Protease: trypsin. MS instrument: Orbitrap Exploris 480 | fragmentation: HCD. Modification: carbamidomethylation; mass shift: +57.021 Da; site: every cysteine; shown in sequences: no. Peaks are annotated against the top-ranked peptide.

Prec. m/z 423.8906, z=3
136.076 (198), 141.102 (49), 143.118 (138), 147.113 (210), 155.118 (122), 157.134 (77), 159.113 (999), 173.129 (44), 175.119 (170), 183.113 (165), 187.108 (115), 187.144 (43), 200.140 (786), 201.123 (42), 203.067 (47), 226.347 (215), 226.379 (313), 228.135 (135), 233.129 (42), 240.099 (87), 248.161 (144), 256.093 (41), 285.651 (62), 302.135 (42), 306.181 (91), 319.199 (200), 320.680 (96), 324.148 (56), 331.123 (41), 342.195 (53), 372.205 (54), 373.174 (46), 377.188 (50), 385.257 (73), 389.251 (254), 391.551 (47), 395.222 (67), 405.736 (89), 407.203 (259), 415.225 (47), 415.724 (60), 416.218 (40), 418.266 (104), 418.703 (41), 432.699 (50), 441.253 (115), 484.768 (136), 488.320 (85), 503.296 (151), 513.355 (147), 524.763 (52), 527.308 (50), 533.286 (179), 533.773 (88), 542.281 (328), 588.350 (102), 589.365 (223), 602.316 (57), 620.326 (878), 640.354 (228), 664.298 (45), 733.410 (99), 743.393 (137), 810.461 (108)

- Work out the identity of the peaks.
  175.119 → y_1 +R
503.296 → y_4 +TVQ
640.354 → y_5 +H
320.680 → y_5++
810.461 → y_7 +GL
405.736 → y_7++
441.253 → y_8++ +A
484.768 → y_9++ +S
542.281 → y_10++ +N[Deamidated]
187.108 → b_2 +SV
302.135 → b_3 +N[Deamidated]
533.773 → y_10-NH3++
159.113 → a_2
331.123 → int(N[Deamidated]SAG)
373.174 → int(VN[Deamidated]SA)

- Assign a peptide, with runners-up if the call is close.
  SVN[Deamidated]SAGLHTVQR (very high, 99%)

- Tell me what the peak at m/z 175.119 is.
  The peak at m/z 175.119 is the ion y_1, which here means the last residue (R), charge 1+.

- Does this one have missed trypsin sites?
  No, none.